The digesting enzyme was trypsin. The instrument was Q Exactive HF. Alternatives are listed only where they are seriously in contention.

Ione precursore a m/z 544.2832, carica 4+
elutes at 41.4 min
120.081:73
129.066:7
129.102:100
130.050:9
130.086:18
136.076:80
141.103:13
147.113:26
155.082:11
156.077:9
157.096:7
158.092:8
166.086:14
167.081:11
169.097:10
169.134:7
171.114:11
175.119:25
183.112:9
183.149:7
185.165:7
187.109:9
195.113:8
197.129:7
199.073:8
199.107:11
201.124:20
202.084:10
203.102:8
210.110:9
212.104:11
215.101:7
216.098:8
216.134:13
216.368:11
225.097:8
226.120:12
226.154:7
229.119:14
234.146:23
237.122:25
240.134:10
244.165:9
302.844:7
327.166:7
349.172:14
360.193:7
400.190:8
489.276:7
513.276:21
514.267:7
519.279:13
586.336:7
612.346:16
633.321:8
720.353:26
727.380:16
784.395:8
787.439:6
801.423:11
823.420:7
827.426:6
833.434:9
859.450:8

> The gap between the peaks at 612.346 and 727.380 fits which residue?
Gap of 115.034 observed, consistent with residue mass 115.027 for aspartate (D).

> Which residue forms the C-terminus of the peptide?
Lysine, K.

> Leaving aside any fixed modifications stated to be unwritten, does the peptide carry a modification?
No, nothing to report.

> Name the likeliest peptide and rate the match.
QRDIVDGKDSQVLSNGLDSK, 0.99

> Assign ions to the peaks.
m/z 129.102: y1-H2O
m/z 130.086: y1-NH3
m/z 147.113: y1
m/z 166.086: y3-H2O^2
m/z 216.134: y2-H2O
m/z 234.146: y2
m/z 349.172: y3
m/z 400.190: b3
m/z 513.276: b4
m/z 514.267: b9^2
m/z 519.279: y5
m/z 612.346: b5
m/z 633.321: y6
m/z 720.353: y7
m/z 727.380: b6
m/z 784.395: b7
m/z 833.434: y8

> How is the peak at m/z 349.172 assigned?
Ion y3 is the peak at m/z 349.172: the last 3 residues (DSK), charge 1+.